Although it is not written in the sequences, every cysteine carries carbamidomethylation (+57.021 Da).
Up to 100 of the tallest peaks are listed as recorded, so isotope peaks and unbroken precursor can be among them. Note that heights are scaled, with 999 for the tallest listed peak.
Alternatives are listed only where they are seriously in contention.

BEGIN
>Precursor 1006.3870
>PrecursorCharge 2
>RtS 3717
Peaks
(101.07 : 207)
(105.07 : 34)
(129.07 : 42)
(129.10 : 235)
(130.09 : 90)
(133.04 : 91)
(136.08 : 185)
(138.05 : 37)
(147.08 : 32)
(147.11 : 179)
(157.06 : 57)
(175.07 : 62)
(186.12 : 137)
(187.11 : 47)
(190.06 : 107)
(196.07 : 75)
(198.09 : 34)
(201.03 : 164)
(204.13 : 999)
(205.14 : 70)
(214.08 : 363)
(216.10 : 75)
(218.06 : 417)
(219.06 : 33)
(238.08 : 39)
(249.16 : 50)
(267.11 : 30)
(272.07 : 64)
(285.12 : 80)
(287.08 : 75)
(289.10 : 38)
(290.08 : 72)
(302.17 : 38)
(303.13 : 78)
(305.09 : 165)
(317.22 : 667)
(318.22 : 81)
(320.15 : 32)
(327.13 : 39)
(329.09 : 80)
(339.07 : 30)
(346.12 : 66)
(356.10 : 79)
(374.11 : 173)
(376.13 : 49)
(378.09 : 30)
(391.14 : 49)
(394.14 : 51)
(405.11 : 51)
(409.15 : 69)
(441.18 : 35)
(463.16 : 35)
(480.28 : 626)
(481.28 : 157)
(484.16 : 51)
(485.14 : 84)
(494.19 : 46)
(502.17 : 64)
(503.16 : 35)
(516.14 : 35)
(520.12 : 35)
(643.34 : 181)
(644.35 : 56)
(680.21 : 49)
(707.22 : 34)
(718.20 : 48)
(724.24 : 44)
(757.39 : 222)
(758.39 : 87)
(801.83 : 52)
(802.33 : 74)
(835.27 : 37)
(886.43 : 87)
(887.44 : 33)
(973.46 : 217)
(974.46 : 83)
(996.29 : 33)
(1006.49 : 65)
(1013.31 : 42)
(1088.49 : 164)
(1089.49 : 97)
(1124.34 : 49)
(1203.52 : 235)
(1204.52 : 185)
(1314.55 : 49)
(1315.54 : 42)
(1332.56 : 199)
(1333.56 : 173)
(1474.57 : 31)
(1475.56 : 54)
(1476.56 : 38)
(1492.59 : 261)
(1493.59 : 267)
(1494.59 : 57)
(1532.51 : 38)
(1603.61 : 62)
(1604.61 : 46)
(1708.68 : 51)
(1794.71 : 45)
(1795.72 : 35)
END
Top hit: GCSSQCEDDSENYYLGK 99%
PTMs: only the fixed ones
Elemental formula: C80H118N22O35S2
Calculated monoisotopic mass: 2010.7571 Da
Mass error: +1.1 ppm
Cleavages seen: 14 of 16
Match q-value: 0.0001
Order taken from the database: G1-C2, S4-Q5
Marked peaks:
101.07: immonium Q
129.10: y1-H2O
130.09: y1-NH3
133.04: immonium C(cam)
136.08: immonium Y
147.08: int SS-CO
147.11: y1
157.06: int SS-H2O
175.07: int SS
186.12: y2-H2O
187.11: y2-NH3
190.06: a2
198.09: int SQ-H2O
204.13: y2
205.14: y2+i
216.10: int SQ
218.06: b2
219.06: b2+i
272.07: int CE-H2O
285.12: int SSQ-H2O
287.08: b3-H2O
289.10: int QC
290.08: int CE
303.13: int SSQ
305.09: b3
317.22: y3
318.22: y3+i
327.13: int YY
374.11: b4-H2O
376.13: int SQC
405.11: int CED
441.18: int NYY
463.16: int CSSQ
480.28: y4
481.28: y4+i
494.19: int SENY
502.17: b5-H2O
643.34: y5
644.35: y5+i
680.21: b6
757.39: y6
758.39: y6+i
801.83: y13-H2O^2
802.33: y13-H2O^2+i
886.43: y7
973.46: y8
974.46: y8+i
1088.49: y9
1089.49: y9+i
1203.52: y10
1204.52: y10+i
1314.55: y11-H2O
1315.54: y11-NH3
1332.56: y11
1333.56: y11+i
1474.57: y12-H2O
1475.56: y12-NH3
1476.56: y12-NH3+i
1492.59: y12
1493.59: y12+i
1494.59: y12+2i
1603.61: y13-NH3
1604.61: y13-NH3+i
1794.71: y15
1795.72: y15+i

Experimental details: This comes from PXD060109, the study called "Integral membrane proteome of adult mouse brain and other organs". In terms of species, the sample is from Mus musculus. Recorded for this sample: genotype: wild type; material: bladder; extract: integral membrane fraction (carbonate-extracted); time: adult. The digest was prepared with trypsin.